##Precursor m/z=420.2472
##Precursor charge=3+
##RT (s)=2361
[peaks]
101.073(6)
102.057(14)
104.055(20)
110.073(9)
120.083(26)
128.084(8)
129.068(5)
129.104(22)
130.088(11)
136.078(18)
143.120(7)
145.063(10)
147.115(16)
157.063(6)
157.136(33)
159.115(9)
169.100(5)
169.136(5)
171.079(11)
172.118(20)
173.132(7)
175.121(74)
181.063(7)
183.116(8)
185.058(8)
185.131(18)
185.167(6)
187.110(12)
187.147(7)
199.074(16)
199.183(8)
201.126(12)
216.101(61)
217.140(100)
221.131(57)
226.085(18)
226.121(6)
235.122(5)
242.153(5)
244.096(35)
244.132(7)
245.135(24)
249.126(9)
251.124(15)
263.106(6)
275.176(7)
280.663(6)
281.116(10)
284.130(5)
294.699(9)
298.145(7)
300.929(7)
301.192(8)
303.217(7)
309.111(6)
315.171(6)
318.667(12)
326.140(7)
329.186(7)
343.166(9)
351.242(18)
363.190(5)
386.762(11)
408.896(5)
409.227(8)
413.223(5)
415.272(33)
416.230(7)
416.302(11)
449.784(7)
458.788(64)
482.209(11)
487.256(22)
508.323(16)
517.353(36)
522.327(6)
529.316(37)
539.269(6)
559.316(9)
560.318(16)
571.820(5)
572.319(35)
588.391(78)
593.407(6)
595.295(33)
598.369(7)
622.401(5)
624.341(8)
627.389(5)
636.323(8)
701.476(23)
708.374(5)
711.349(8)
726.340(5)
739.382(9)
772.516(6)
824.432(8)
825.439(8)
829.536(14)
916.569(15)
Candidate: NEVSGAIATLKR [firm, 99%]
PTMs: none; Chemical formula: C53H95N17O18; Calculated monoisotopic mass: 1257.7041 Da; Matched intensity: 39%; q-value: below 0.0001; Organism: Carnobacterium divergens; Order taken from the database: N1-E2
Explained peaks: y1 175.12, y2 303.22, y3 416.30, y4 517.35, y5 588.39, y5++ 294.70, y6 701.48, y6++ 351.24, y7 772.52, y7++ 386.76, y8 829.54, y8++ 415.27, y9 916.57, y9++ 458.79, y10++ 508.32, b2 244.10, b3 343.17, y9-H2O++ 449.78, b2-H2O 226.09, b3-NH3 326.14, a2 216.10, a3 315.17, int. VSG-H2O 226.12, int. GAI 242.15, int. VSG 244.13, int. SGAI 329.19, imm E 102.06

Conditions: Sample details: material: bacterial cells; medium: meat simulation medium; time: exponential growth phase. Cleaved with trypsin. Run on Q Exactive HF-X, fragmented with HCD.